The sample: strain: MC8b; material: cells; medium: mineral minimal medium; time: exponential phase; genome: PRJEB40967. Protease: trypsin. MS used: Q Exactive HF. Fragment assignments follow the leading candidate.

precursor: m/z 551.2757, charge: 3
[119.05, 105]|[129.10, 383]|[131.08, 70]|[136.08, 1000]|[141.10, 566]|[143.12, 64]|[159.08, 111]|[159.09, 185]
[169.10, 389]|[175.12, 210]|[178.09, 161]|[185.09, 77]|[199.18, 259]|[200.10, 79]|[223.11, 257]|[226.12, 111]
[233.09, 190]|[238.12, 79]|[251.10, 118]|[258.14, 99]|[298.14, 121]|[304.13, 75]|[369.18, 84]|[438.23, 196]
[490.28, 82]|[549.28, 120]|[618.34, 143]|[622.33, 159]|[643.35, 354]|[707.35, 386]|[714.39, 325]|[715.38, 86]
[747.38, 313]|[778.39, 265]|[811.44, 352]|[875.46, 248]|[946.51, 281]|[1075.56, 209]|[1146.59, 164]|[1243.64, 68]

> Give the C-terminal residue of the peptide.
Arginine (R).

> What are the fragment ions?
175.12 is y1 +R; 490.28 is y4 +LMA; 618.34 is y5 +Q; 747.38 is y6 +E; 875.46 is y7 +K; 946.51 is y8 +A; 1075.56 is y9 +E; 1146.59 is y10 +A; 1243.64 is y11 +P; 622.33 is y11^2; 251.10 is b2 +YS; 233.09 is b2-18; 304.13 is b3-18; 223.11 is a2; 131.08 is SA-28 internal; 141.10 is PA-28 internal; 159.08 is SA internal; 169.10 is PA internal; 185.09 is SP internal; 258.14 is KE internal; 298.14 is PAE internal; 369.18 is PAEA internal; 136.08 is immonium Y

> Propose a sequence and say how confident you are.
YSASPAEAKEQLMAR
Certainty: secure

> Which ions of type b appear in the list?
b2.

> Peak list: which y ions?
y1, y4, y5, y6, y7, y8, y9, y10 and y11.

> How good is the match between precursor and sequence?
Against the calculated m/z of 551.2751, the error is +1.0 ppm.